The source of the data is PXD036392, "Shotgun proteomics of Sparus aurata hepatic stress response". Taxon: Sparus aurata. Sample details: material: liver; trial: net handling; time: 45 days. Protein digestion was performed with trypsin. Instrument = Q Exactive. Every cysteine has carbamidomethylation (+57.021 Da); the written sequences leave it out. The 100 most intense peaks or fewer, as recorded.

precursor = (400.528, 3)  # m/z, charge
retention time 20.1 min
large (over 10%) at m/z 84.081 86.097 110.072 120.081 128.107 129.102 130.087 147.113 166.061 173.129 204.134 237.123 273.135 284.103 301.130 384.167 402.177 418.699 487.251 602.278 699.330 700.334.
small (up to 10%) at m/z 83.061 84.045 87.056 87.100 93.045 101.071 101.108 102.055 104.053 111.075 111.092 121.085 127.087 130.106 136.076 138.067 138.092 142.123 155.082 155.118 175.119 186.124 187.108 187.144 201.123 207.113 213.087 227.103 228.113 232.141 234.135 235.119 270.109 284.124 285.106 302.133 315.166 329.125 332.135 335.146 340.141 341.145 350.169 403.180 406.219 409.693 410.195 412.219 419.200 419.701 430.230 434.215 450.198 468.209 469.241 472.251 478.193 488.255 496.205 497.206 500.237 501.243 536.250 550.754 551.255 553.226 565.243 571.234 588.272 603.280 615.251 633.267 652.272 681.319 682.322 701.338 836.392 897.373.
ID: VTYHPDGPEGK
Match confidence: 99%
Elemental formula: C53H78N14O18
Theoretical neutral mass: 1198.5619 Da
Explained intensity: 73%
From protein: Lysine--tRNA ligase (KARS1, A0A671XKX2)
Position in protein: 391-401
Order not fixed by the main ion series: P8-E9
Ion assignments:
immonium E-H2O: 84.045
immonium K-NH3: 84.081
immonium K: 101.108
immonium E: 102.055
immonium H: 110.072
immonium H 13C: 111.075
GP-CO internal: 127.087
y1-H2O: 129.102
y1-NH3: 130.087
y1-H2O 13C: 130.106
immonium Y: 136.076
y1: 147.113
GP internal: 155.082
a2: 173.129
y2-H2O: 186.124
y2-NH3: 187.108
b2: 201.123
y2: 204.134
PD internal: 213.087
PE internal: 227.103
HP internal: 235.119
PDG internal: 270.109
YH-CO internal: 273.135
GPE internal: 284.124
YH internal: 301.130
YH internal 13C: 302.133
y3-H2O: 315.166
GPEG internal: 341.145
y7^2: 350.169
TYH-H2O internal: 384.167
TYH internal: 402.177
TYH internal 13C: 403.180
y8-H2O^2: 409.693
y8-H2O^2 13C: 410.195
y4-H2O: 412.219
y8^2: 418.699
y8^2 13C: 419.200
y8^2 13C2: 419.701
y4: 430.230
y5-H2O: 469.241
y5: 487.251
y5 13C: 488.255
PDGPE internal: 496.205
PDGPE internal 13C: 497.206
b4: 501.243
y10^2: 550.754
y10^2 13C: 551.255
PDGPEG internal: 553.226
y6: 602.278
y6 13C: 603.280
y7-H2O: 681.319
y7-H2O 13C: 682.322
y7: 699.330
y7 13C: 700.334
y7 13C2: 701.338
y8: 836.392